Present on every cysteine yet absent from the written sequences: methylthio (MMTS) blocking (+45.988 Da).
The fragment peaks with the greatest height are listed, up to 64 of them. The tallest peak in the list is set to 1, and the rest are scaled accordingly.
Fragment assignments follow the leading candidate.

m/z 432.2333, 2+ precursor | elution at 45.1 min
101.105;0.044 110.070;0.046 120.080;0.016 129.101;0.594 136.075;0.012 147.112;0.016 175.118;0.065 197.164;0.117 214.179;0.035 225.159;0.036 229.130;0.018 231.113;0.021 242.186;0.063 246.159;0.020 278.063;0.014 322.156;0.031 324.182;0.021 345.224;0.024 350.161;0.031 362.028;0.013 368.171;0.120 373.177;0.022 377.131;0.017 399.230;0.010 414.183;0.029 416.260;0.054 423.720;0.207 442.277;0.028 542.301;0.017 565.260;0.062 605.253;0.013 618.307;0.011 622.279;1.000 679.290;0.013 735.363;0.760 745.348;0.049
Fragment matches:
y1 +R: 175.118
y2 +A: 246.159
y3 +V: 345.224
y4 +A: 416.260
y5 +C: 565.260
y6 +G: 622.279
y7 +L: 735.363
b2 +KL: 242.186
b6: 618.307
y2-NH3: 229.130
y4-NH3: 399.230
y6-NH3: 605.253
b2-NH3: 225.159
precursor-NH3 2+: 423.720
int(GCA): 278.063
int(GCAV): 377.131
Peptide call: KLGCAVAR
Match probability: 0.99
Molecular formula: C35H66N12O9S2
Theoretical neutral mass: 862.4517 Da
Explained intensity: 65%
Bonds covered: 7 of 7
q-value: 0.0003
Species: Heligmosomoides polygyrus
Order not fixed by the main ion series: none

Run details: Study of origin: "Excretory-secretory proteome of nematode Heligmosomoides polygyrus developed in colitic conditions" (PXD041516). This one is from Heligmosomoides polygyrus bakeri. The sample: material: excretory-secretory products; time: L4 stage (6 days post infection). The peptides result from digestion with trypsin. Note that the instrument was LTQ Orbitrap Elite.